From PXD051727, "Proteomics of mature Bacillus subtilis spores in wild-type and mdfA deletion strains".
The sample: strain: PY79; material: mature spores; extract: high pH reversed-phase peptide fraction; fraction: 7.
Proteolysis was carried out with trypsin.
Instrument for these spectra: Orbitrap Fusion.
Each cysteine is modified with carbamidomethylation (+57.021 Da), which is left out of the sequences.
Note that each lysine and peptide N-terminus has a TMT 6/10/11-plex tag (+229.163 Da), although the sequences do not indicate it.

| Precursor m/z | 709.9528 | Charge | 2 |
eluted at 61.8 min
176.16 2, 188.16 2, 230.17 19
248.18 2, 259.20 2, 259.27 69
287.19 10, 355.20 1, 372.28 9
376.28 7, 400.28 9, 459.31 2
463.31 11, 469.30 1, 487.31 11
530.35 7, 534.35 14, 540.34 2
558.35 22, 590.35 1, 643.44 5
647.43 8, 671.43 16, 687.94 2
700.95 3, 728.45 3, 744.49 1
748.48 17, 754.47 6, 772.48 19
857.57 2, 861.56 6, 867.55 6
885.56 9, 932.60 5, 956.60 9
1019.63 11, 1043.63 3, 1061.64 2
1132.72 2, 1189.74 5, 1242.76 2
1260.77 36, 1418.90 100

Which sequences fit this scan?
GISAITIASK - near certain

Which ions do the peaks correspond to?
230.17 intact tag | 259.20 a1 | 287.19 b1 | 372.28 a2 | 376.28 y1 | 400.28 b2 | 459.31 a3 | 463.31 y2 | 469.30 b3-H2O | 487.31 b3 | 530.35 a4 | 534.35 y3 | 540.34 b4-H2O | 558.35 b4 | 643.44 a5 | 647.43 y4 | 671.43 b5 | 700.95 prec-H2O(2+) | 744.49 a6 | 748.48 y5 | 754.47 b6-H2O | 772.48 b6 | 857.57 a7 | 861.56 y6 | 867.55 b7-H2O | 885.56 b7 | 932.60 y7 | 956.60 b8 | 1019.63 y8 | 1043.63 b9 | 1132.72 y9 | 1418.90 prec

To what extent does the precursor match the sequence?
From the calculated m/z, 709.9528, an error of 0.0 ppm follows.

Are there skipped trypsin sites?
None present.